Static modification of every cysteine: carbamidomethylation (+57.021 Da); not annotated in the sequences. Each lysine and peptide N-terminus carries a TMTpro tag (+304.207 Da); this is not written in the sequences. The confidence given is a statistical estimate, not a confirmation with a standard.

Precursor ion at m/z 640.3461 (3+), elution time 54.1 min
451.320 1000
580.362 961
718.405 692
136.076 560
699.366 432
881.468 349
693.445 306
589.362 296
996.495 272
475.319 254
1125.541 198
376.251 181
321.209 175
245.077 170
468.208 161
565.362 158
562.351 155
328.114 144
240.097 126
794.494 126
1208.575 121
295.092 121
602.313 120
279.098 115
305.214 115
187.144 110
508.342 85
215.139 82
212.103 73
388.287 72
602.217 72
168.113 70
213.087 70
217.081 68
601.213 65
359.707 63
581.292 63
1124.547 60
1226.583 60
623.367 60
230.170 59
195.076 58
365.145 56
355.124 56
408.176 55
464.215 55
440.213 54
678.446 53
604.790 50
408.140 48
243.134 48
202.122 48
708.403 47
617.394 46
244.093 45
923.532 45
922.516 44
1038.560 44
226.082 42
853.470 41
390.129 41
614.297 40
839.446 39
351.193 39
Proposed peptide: AVNEYDETLEK
Reliability: 99%
Matched intensity: 69%
Measured neutral mass: 1918.016 Da
Residues whose order the peaks leave open: none
Peak annotations:
136.076 → imm. Y
187.144 → int TL-CO
215.139 → int TL
217.081 → int DE-CO
226.082 → int NE-H2O
243.134 → int LE
244.093 → int NE
245.077 → int DE
279.098 → int YD
305.214 → tag ion
376.251 → b1
390.129 → int EYD-H2O
408.140 → int EYD
451.320 → y1
475.319 → b2
562.351 → y2-H2O
580.362 → y2
589.362 → b3
693.445 → y3
718.405 → b4
794.494 → y4
853.470 → a5
881.468 → b5
923.532 → y5
996.495 → b6
1038.560 → y6
1125.541 → b7
1208.575 → b8-H2O
1226.583 → b8

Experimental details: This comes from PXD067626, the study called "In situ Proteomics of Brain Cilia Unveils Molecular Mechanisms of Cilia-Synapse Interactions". The sample comes from Mus musculus. Recorded for this sample: extract: streptavidin-enriched biotinylated proteins; fraction: fraction 1. The peptides result from digestion with trypsin. Fragmentation | HCD.